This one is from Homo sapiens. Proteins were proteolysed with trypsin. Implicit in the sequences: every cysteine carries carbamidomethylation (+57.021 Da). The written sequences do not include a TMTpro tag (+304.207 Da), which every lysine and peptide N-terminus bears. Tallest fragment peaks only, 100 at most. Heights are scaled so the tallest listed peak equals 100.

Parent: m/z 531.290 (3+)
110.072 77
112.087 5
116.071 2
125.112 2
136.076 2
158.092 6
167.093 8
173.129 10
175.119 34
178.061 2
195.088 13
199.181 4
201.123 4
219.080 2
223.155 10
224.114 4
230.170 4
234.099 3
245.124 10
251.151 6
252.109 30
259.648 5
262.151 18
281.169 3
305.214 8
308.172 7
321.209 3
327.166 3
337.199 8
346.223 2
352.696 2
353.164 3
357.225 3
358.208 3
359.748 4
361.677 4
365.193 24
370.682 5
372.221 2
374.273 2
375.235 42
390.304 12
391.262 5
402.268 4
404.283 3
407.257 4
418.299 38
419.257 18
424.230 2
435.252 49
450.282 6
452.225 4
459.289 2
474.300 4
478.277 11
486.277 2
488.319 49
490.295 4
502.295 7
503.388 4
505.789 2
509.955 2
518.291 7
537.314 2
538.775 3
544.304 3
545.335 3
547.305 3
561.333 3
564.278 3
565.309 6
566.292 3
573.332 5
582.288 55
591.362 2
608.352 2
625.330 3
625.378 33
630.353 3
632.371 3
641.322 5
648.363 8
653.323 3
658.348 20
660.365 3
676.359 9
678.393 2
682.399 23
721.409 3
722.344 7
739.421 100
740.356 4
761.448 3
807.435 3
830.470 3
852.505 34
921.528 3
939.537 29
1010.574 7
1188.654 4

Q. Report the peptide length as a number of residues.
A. 12 amino acid residues.

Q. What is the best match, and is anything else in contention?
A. NM[Dioxidation]ASLGGHIISR - fairly confident

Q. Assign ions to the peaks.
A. 110.07 is immonium H | 112.09 is immonium R-NH3 | 158.09 is y(1)-NH3 | 167.09 is GH-CO internal | 173.13 is SL-CO internal | 175.12 is y(1) | 195.09 is GH internal | 201.12 is SL internal | 223.16 is HI-CO internal | 245.12 is y(2)-NH3 | 251.15 is HI internal | 252.11 is GGH internal | 262.15 is y(2) | 305.21 is intact tag | 308.17 is GHI internal | 357.23 is y(3)-H2O | 358.21 is y(3)-NH3 | 365.19 is LGGH internal | 375.24 is y(3) | 391.26 is a(1) | 419.26 is b(1) | 488.32 is y(4) | 505.79 is y(10)++ | 564.28 is b(2)-H2O | 582.29 is b(2) | 608.35 is y(5)-NH3 | 625.33 is a(3) | 625.38 is y(5) | 653.32 is b(3) | 682.40 is y(6) | 721.41 is y(7)-H2O | 722.34 is b(4)-H2O | 739.42 is y(7) | 740.36 is b(4) | 852.51 is y(8) | 921.53 is y(9)-H2O | 939.54 is y(9) | 1010.57 is y(10)

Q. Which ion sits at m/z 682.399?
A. You are looking at y(6) at m/z 682.399, which corresponds to the last 6 residues (GHIISR), charge 1+.

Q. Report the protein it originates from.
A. Aldehyde oxidase (AOX1, Q06278), residues 351 to 362.